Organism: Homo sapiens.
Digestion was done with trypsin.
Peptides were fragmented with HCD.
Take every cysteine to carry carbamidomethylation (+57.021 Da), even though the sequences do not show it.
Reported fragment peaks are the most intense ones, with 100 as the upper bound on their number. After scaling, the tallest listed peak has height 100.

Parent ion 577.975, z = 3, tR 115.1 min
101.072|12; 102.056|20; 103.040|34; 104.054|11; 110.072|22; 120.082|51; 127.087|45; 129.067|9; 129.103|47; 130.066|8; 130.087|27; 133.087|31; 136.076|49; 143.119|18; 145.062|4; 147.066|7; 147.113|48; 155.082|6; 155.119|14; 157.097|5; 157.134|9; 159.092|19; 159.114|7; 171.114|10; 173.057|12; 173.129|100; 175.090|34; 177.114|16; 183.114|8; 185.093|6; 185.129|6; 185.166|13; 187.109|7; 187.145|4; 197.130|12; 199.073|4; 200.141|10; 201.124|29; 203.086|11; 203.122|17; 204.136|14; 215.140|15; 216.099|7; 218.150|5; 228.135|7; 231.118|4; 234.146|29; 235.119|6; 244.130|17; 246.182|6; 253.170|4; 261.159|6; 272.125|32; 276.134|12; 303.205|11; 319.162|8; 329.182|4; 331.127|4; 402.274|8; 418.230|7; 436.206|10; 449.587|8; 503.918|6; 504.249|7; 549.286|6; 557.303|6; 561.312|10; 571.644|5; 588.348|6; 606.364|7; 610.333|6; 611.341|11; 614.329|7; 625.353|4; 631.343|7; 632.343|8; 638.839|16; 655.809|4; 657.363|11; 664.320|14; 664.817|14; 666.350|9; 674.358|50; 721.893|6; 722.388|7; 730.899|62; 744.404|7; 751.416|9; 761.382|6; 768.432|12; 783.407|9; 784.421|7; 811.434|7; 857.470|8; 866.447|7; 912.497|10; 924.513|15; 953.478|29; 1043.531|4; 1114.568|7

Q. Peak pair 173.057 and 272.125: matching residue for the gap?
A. The separation is 99.068, consistent with valine (V) at residue mass 99.068.

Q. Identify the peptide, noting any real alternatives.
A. DGVLAYARLSHLSDSK
Confidence: 0.99

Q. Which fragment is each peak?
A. 110.072 (immonium H) | 129.103 (y1-H2O) | 130.087 (y1-NH3) | 136.076 (immonium Y) | 145.062 (a2) | 147.113 (y1) | 173.057 (b2) | 175.090 (y3^2) | 234.146 (y2) | 244.130 (a3) | 272.125 (b3) | 436.206 (y4) | 549.286 (y5) | 557.303 (y10^2) | 638.839 (y11^2) | 674.358 (y12^2) | 721.893 (y13-H2O^2) | 722.388 (y13-NH3^2) | 730.899 (y13^2)

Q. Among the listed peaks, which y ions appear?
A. y1, y2, y3, y4, y5, y10, y11, y12 and y13.

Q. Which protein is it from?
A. Protein RRP5 homolog (PDCD11, Q14690), residues 388 to 403.